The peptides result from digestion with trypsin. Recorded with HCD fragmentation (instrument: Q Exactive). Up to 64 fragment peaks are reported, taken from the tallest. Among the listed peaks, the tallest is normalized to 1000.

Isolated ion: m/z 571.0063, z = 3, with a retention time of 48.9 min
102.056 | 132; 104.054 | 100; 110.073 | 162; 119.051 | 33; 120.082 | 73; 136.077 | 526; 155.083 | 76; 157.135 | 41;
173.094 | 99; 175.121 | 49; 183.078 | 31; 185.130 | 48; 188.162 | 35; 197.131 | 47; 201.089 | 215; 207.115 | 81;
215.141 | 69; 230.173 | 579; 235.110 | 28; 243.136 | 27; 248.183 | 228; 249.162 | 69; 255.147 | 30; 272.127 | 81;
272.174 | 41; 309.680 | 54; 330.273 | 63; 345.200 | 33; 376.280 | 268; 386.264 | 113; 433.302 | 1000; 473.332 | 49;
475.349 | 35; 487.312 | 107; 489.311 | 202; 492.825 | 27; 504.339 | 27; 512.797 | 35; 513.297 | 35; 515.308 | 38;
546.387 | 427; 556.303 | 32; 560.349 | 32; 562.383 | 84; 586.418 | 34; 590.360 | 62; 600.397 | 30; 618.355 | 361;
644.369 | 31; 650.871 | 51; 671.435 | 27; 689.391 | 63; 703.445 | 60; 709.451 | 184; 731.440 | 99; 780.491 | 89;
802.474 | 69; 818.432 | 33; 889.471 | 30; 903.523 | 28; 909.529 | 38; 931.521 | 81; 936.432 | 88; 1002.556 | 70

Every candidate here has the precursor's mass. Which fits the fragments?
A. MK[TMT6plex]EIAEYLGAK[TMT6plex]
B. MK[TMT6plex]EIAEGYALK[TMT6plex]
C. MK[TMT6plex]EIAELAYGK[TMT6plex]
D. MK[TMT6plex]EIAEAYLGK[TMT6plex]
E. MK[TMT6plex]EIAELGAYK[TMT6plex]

Select D (MK[TMT6plex]EIAEAYLGK[TMT6plex]). Matching the b and y ions to the spectrum gives 10 for A, 9 for B, 10 for C, 13 for D and 9 for E.

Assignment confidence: high
What each peak is: 433.302 (y2), 230.173 (cleaved tag), 136.077 (immonium Y), 546.387 (y3), 618.355 (b3), 376.280 (y1), 201.089 (internal AE), 489.311 (b2), 709.451 (y4), 102.056 (immonium E), 487.312 (internal K[TMT6plex]E), 104.054 (immonium M), 173.094 (internal AE-CO), 731.440 (b4), 780.491 (y5), 207.115 (internal AY-CO), 931.521 (b6), 272.127 (internal AEA), 1002.556 (b7), 215.141 (internal EI-CO), 802.474 (b5), 590.360 (a3), 703.445 (a4), 309.680 (b3++), 185.130 (internal IA), 157.135 (internal IA-CO), 909.529 (y6), 183.078 (internal AE-H2O), 600.397 (internal K[TMT6plex]EI), 903.523 (a6), 235.110 (internal AY), 671.435 (internal K[TMT6plex]EIA), 243.136 (internal EI)